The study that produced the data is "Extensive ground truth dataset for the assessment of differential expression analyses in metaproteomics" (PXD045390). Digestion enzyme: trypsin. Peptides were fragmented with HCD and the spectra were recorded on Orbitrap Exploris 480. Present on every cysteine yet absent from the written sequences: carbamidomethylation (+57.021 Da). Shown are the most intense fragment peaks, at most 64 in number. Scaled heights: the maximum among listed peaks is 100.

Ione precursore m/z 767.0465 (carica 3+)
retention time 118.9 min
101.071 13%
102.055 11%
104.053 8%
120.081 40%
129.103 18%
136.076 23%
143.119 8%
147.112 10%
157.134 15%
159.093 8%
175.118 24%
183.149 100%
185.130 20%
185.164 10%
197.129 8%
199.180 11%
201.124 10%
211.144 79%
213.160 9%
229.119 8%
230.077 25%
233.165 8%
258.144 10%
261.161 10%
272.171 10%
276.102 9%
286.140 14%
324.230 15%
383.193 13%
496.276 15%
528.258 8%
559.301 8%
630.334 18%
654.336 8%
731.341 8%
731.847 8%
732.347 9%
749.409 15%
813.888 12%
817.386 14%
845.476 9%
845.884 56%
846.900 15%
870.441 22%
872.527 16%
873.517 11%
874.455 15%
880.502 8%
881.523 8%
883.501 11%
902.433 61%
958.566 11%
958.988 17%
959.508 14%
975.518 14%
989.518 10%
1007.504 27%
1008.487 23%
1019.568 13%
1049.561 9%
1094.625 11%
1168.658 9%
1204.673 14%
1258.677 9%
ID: N[+0.9840]GIPILGTAPDM[+15.9949]IDLAEDRDR
Probability correct: 0.85
Explained intensity: 33%
Cleavages seen: 8 of 20
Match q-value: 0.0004
Precursor neutral mass: 2298.118 Da
Stretches of unproven order: N1-I3, T8-A9, P10-D14, L15-D20
Peak labels:
101.071 13% <none>
102.055 11% <imm E>
104.053 8% <imm M>
120.081 40% <none>
129.103 18% <none>
136.076 23% <none>
143.119 8% <none>
147.112 10% <none>
157.134 15% <none>
159.093 8% <none>
175.118 24% <y1>
183.149 100% <none>
185.130 20% <none>
185.164 10% <none>
197.129 8% <none>
199.180 11% <none>
201.124 10% <none>
211.144 79% <none>
213.160 9% <none>
229.119 8% <none>
230.077 25% <none>
233.165 8% <none>
258.144 10% <a3>
261.161 10% <none>
272.171 10% <none>
276.102 9% <none>
286.140 14% <b3>
324.230 15% <int(IPI)>
383.193 13% <b4>
496.276 15% <b5>
528.258 8% <none>
559.301 8% <none>
630.334 18% <none>
654.336 8% <none>
731.341 8% <y12²⁺>
731.847 8% <y12²⁺+i>
732.347 9% <y12²⁺+2i>
749.409 15% <b8-H2O>
813.888 12% <y15-CH4SO²⁺>
817.386 14% <y14²⁺>
845.476 9% <none>
845.884 56% <y15²⁺>
846.900 15% <none>
870.441 22% <none>
872.527 16% <none>
873.517 11% <none>
874.455 15% <y7>
880.502 8% <none>
881.523 8% <none>
883.501 11% <none>
902.433 61% <y16²⁺>
958.566 11% <none>
958.988 17% <y17²⁺>
959.508 14% <none>
975.518 14% <none>
989.518 10% <none>
1007.504 27% <y18²⁺>
1008.487 23% <none>
1019.568 13% <none>
1049.561 9% <none>
1094.625 11% <none>
1168.658 9% <none>
1204.673 14% <none>
1258.677 9% <none>